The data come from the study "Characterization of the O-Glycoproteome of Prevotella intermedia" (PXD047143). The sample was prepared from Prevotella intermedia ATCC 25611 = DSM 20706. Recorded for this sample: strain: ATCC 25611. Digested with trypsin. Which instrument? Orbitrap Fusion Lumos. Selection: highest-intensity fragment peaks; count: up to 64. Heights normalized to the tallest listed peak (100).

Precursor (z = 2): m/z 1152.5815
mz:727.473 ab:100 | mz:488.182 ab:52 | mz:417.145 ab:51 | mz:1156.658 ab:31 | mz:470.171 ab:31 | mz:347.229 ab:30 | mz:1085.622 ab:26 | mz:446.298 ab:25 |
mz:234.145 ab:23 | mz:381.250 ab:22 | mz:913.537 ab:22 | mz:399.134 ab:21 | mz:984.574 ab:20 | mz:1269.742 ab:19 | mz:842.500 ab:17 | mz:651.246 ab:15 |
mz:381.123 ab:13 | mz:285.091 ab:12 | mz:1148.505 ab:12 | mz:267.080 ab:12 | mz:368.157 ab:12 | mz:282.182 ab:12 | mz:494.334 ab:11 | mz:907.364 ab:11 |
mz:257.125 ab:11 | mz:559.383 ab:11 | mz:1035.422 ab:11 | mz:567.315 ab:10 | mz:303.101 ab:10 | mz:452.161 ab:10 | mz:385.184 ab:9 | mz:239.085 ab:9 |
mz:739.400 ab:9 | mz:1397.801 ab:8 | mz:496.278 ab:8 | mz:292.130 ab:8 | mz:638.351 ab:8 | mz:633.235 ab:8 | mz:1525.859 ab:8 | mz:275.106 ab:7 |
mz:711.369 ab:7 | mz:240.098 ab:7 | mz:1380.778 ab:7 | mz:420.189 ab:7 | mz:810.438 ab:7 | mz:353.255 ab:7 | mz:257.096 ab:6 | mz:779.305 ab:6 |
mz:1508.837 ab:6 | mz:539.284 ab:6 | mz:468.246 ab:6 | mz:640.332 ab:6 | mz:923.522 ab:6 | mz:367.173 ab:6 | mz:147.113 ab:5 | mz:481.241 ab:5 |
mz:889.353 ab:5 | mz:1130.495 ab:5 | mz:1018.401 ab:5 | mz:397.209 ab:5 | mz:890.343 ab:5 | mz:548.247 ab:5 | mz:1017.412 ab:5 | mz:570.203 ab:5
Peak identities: 147.113 is y1 +K; 234.145 is y2 +S; 347.229 is y3 +I; 446.298 is y4 +V; 559.383 is y5 +L; 727.473 is y7 +PA; 842.500 is y8 +D; 913.537 is y9 +A; 984.574 is y10 +A; 1085.622 is y11 +T; 1156.658 is y12 +A; 1269.742 is y13 +L; 1397.801 is y14 +Q; 1525.859 is y15 +Q; 303.101 is b2 +(+26.02)-EM(+15.99); 417.145 is b3 +N; 488.182 is b4 +A; 651.246 is b5 +Y; 779.305 is b6 +Q; 907.364 is b7 +Q; 1035.422 is b8 +Q; 1148.505 is b9 +L; 1380.778 is y14-NH3; 1508.837 is y15-NH3; 285.091 is b2-H2O; 399.134 is b3-H2O; 470.171 is b4-H2O; 633.235 is b5-H2O; 889.353 is b7-H2O; 890.343 is b7-NH3; 1017.412 is b8-H2O; 1018.401 is b8-NH3; 1130.495 is b9-H2O; 275.106 is a2; 257.125 is int(QQ); 282.182 is int(PAL); 292.130 is int(YQ); 381.250 is int(PALV); 385.184 is int(QQQ); 397.209 is int(DPAL); 420.189 is int(YQQ); 494.334 is int(PALVI); 548.247 is int(YQQQ)
First choice: (+26.02)-EM(+15.99)NAYQQQLATAADPALVISK [0.90]
Monoisotopic mass: 2303.1467 Da
Precursor error: +0.7 ppm
Neutral mass: 2303.148 Da
Order not shown by the fragments: E1-M2, P15-A16